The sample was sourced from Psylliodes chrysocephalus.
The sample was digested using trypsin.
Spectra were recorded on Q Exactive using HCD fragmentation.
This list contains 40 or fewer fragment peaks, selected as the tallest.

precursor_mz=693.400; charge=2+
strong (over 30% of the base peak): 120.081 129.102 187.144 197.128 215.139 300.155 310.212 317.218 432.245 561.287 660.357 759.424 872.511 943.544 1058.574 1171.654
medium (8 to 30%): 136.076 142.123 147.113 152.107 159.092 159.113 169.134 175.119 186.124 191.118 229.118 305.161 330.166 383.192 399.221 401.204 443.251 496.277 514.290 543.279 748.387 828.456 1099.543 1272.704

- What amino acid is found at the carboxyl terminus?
  The residue is lysine (K).

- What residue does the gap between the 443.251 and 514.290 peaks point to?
  The spacing comes out at 71.039. That corresponds to alanine (A), residue mass 71.037.

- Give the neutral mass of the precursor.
  1384.785 Da, obtained as 2 × (m/z − 1.00728).

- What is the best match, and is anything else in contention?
  LTLDALVVEN(deam)GLK
Est. probability: 0.99

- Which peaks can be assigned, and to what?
  y(7)+ (759.424), b(2)+ (215.139), a(2)+ (187.144), y(6)+ (660.357), y(1)-H2O+ (129.102), y(4)+ (432.245), y(10)+ (1058.574), y(3)+ (317.218), b(2)-H2O+ (197.128), y(8)+ (872.511), y(11)+ (1171.654), internal-LDA (300.155), y(9)+ (943.544), y(5)+ (561.287), b(3)-H2O+ (310.212), b(5)-H2O+ (496.277), internal-TLD (330.166), y(1)+ (147.113), internal-TLDA (401.204), b(5)+ (514.290), internal-LD (229.118), b(4)+ (443.251), y(12)+ (1272.704), internal-DALV (399.221), y(5)-H2O+ (543.279)

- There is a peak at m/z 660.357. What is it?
  Peak at m/z 660.357, assigned y(6)+: the last 6 residues (VENGLK), charge 1+.

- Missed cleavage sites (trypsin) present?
  Count: 0.